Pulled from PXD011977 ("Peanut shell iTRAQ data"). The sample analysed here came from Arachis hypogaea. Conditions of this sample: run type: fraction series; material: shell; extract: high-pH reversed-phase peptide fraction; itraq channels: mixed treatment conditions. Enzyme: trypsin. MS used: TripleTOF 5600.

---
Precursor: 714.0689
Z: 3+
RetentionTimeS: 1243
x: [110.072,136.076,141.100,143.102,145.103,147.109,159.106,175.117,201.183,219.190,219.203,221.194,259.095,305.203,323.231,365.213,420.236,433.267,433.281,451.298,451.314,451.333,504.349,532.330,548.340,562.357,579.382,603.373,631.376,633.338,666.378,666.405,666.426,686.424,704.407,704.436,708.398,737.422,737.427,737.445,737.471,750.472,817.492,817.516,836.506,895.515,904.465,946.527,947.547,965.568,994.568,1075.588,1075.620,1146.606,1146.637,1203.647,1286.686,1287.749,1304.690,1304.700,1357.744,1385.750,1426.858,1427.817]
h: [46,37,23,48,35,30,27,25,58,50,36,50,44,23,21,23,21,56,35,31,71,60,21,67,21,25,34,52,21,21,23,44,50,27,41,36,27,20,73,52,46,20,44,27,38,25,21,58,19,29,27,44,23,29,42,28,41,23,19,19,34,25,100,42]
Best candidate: (itraq8)-QVATLEEAGTVASQK(itraq8) (0.99)
Mods: an iTRAQ 8-plex tag on the N-terminus and an iTRAQ 8-plex tag on K15
Elemental formula: C78[13C]14H158N24[15N]2O31
Theoretical neutral mass: 2139.1997 Da
Error: -6.9 ppm
Matched intensity: 34%
Bond coverage: 13 of 14
Termini: one end was not made by the enzyme
Residues the ladder does not order: none
Ion assignments: 451.314 = y1; 579.382 = y2; 666.405 = y3; 737.445 = y4; 836.506 = y5; 994.568 = y7; 433.267 = b1; 532.330 = b2; 603.373 = b3; 704.436 = b4; 817.516 = b5; 1075.588 = b7; 1146.637 = b8; 1203.647 = b9; 1304.700 = b10; 562.357 = y2-NH3; 686.424 = b4-H2O; 1286.686 = b10-H2O; 1385.750 = b11-H2O; 504.349 = a2; 708.398 = p-NH3³⁺